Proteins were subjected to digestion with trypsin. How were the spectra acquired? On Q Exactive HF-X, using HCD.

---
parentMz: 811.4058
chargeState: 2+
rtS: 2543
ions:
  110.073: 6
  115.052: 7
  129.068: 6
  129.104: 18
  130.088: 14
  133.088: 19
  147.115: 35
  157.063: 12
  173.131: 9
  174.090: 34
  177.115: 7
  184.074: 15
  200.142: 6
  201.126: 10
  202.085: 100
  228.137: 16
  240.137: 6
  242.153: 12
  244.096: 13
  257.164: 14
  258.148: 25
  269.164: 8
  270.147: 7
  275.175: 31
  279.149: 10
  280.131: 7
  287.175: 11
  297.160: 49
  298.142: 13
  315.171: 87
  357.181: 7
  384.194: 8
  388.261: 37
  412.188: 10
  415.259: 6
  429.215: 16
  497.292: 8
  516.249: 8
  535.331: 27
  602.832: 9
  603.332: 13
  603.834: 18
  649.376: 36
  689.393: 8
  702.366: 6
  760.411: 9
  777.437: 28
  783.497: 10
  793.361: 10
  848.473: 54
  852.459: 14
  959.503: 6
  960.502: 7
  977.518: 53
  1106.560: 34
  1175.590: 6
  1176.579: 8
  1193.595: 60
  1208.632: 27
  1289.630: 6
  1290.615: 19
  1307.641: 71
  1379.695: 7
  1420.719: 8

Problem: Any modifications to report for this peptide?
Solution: Nope.

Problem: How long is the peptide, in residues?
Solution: It has 14 residues.

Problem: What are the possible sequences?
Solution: NSLNSEEAQNFLQK
Estimated confidence: confident, 99%
Competing matches: none

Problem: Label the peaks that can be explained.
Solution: 129.104 [y1-H2O+], 130.088 [y1-NH3+], 147.115 [y1+], 173.131 [int SL-CO], 174.090 [a2+], 184.074 [b2-H2O+], 200.142 [int LN-CO], 201.126 [int SL], 202.085 [b2+], 228.137 [int LN], 242.153 [int LQ], 257.164 [y2-H2O+], 258.148 [y2-NH3+], 275.175 [y2+], 287.175 [a3+], 297.160 [b3-H2O+], 298.142 [b3-NH3+], 315.171 [b3+], 388.261 [y3+], 412.188 [b4-NH3+], 429.215 [b4+], 516.249 [b5+], 535.331 [y4+], 649.376 [y5+], 760.411 [y6-NH3+], 777.437 [y6+], 848.473 [y7+], 959.503 [y8-H2O+], 960.502 [y8-H2O+ isotope], 977.518 [y8+], 1106.560 [y9+], 1175.590 [y10-H2O+], 1176.579 [y10-NH3+], 1193.595 [y10+], 1289.630 [y11-H2O+], 1290.615 [y11-NH3+], 1307.641 [y11+], 1420.719 [y12+]

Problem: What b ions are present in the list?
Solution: b2, b3, b4 and b5.